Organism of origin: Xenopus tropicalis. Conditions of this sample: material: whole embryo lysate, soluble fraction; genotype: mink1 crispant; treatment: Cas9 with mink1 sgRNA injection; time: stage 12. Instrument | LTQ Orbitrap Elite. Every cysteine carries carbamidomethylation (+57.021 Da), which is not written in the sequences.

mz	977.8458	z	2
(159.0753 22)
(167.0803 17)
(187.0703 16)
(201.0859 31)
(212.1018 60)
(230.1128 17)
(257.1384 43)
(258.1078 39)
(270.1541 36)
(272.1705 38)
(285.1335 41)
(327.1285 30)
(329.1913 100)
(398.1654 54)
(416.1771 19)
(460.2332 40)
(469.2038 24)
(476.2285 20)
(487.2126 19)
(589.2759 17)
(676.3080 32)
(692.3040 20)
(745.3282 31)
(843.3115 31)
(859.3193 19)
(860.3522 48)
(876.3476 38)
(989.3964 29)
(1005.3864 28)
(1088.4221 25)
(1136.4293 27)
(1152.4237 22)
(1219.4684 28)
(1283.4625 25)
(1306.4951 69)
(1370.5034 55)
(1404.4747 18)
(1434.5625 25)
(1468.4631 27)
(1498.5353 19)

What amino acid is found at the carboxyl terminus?
R (arginine).

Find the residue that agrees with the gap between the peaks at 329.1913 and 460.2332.
A gap of 131.0419 fits methionine (M), residue mass 131.0405.

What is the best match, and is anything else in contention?
1. ASAEGASM(ox)M(ox)EDS(ph)SEMGPR 95%

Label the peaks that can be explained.
159.0753: b2, 187.0703: int(EG), 201.0859: int(AE), 212.1018: b3-H2O, 230.1128: b3, 258.1078: int(AEG), 272.1705: y2, 329.1913: y3, 398.1654: b5-H2O, 416.1771: b5, 460.2332: y4, 469.2038: b6-H2O, 487.2126: b6, 589.2759: y5, 676.3080: y6, 745.3282: y7-H3PO4, 843.3115: y7, 860.3522: y8-H3PO4, 989.3964: y9-H3PO4, 1136.4293: y10-H3PO4, 1283.4625: y11-H3PO4, 1370.5034: y12-H3PO4, 1404.4747: y12-CH4SO, 1468.4631: y12, 1498.5353: y14-H3PO4

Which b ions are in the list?
b2, b3, b5 and b6.

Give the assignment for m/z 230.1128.
The peak at m/z 230.1128 belongs to b3, i.e. the first 3 residues (ASA), charge 1+.